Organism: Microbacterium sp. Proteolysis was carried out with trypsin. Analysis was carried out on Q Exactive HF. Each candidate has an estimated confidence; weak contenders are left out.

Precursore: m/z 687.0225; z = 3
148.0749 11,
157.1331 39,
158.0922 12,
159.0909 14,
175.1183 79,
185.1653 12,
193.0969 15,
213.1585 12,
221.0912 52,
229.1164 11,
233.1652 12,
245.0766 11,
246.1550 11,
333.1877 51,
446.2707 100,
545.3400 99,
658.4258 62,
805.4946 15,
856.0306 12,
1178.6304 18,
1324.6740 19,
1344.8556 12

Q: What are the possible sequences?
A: YGGTEVKFGADEFLVLSAR
Confidence: very high, 99%

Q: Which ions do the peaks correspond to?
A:
y1+	175.1183
y2+	246.1550
y3+	333.1877
y4+	446.2707
y5+	545.3400
y6+	658.4258
y7+	805.4946
y12+	1324.6740
b2+	221.0912
y1-NH3+	158.0922
a2+	193.0969
int(LV-CO)	185.1653
int(LV)	213.1585
int(EV)	229.1164
int(DE)	245.0766